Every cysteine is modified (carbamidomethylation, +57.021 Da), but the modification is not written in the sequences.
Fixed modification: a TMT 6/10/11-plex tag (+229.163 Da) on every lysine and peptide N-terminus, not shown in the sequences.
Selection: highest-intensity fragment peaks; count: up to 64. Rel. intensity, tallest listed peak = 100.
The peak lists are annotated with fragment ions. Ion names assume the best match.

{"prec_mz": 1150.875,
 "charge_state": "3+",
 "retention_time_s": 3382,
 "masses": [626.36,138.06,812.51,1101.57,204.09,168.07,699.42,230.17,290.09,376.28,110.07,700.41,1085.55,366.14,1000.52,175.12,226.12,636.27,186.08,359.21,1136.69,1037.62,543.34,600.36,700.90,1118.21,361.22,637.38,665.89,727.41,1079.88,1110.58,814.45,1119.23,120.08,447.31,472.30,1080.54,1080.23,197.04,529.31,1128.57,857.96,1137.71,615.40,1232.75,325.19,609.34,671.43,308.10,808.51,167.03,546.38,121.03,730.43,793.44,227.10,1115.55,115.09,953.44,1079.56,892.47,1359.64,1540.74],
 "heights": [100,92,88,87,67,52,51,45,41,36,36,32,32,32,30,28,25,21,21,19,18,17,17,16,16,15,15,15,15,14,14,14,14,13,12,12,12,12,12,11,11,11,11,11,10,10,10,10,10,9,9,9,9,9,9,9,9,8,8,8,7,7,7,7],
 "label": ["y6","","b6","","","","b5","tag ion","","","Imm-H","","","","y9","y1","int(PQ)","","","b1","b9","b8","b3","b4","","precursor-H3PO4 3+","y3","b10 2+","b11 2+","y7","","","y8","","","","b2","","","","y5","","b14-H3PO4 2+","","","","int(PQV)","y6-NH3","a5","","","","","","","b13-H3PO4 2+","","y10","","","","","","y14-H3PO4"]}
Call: ELAGVLPQVHGS[+79.9663]WES[+79.9663]LNEDWSTPPASVR
Probability: 0.99
Next best: nothing close
PTMs: phosphorylation on S12 and phosphorylation on S15
Calculated monoisotopic mass: 3449.5897 Da
Share of listed intensity explained: 46%
Backbone bonds with an ion: 18 of 27
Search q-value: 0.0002
From protein: Cdc42 effector protein 1 (Cdc42ep1, Q91W92)
Position in protein: 357-384
Measured neutral mass: 3449.603 Da

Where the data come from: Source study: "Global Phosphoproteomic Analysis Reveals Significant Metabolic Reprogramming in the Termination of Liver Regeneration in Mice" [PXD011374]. Derived from Mus musculus. Liver lysed in 8 M urea, reduced, alkylated and trypsin-digested. Peptides TMT-labelled and pooled, fractionated by high-pH reverse-phase HPLC into 12 fractions, IMAC phosphopeptide enrichment, then LC-MS/MS on a Q Exactive Plus. The sample: material: liver; extract: phosphopeptides (IMAC enrichment). Protease: trypsin. How were the spectra acquired? On Q Exactive Plus, using HCD.